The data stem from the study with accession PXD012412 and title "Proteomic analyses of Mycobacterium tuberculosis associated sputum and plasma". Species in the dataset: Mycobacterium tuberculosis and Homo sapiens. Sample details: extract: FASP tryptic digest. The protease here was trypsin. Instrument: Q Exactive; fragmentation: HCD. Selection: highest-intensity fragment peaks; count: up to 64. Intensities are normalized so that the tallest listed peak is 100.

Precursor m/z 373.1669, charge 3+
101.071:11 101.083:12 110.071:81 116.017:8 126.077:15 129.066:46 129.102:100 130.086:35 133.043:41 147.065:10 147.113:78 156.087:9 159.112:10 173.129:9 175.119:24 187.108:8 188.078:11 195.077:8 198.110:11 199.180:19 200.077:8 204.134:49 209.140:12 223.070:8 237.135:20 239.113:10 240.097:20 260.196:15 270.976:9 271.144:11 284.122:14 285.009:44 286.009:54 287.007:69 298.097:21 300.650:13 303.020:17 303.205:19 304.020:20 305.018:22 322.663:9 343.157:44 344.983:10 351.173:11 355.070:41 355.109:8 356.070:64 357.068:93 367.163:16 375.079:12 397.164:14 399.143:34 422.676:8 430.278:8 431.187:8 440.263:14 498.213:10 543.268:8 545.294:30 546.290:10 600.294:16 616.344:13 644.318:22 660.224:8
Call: QQC[Carbamidomethyl]TC[Carbamidomethyl]HVGK
Est. probability: 99%
Monoisotopic mass: 1116.4804 Da | Precursor mass error: -1.4 ppm | Matched intensity: 40% | Cleavages seen: 7 of 8 | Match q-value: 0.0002 | Order not shown by the fragments: none
Explained peaks:
129.102 y1-H2O
110.071 immonium H
147.113 y1
204.134 y2
133.043 immonium C(cam)
130.086 y1-NH3
399.143 b3-H2O
240.097 b2-NH3
303.205 y3
367.163 prec-H2O(3+)
600.294 y5
397.164 C[Carbamidomethyl]HV internal
440.263 y4
300.650 y5(2+)
101.071 a1
351.173 y6(2+)
239.113 b2-H2O
498.213 TC[Carbamidomethyl]HV internal
660.224 b5-H2O
422.676 y7-NH3(2+)
431.187 y7(2+)
187.108 y2-NH3